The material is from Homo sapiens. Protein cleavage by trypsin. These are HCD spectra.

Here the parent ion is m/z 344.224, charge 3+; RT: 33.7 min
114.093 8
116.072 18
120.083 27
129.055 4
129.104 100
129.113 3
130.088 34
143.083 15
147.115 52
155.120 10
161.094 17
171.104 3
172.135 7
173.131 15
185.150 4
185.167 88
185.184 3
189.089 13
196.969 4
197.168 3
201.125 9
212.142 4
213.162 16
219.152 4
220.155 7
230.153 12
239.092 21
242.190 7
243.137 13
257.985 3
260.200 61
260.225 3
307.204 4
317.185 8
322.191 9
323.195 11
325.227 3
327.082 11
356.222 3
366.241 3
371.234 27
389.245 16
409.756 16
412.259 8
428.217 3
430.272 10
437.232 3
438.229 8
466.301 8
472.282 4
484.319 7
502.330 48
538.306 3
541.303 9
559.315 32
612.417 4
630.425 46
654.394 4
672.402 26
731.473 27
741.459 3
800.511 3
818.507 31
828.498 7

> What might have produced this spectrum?
VLSTKIEIK - confident

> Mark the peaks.
y1-H2O 129.104, a2 185.167, y2 260.200, y1 147.115, y4 502.330, y5 630.425, y1-NH3 130.088, y7 818.507, y6 731.473, y3-H2O 371.234, internal-ST-CO 161.094, b2 213.162, y7²⁺ 409.756, y3 389.245, internal-LS-CO 173.131, internal-IE 243.137, internal-ST 189.089, internal-TK 230.153, internal-LSTK 430.272, internal-LS 201.125, internal-STK 317.185, y8²⁺ 466.301, y2-H2O 242.190, y4-H2O 484.319, internal-TK-H2O 212.142, y5-NH3²⁺ 307.204, y5-H2O 612.417, internal-TKIE 472.282, y6²⁺ 366.241, internal-IEI 356.222

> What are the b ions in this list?
b2.

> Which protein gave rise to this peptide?
Protein SGT1 homolog (SUGT1, Q9Y2Z0), residues 237 to 245.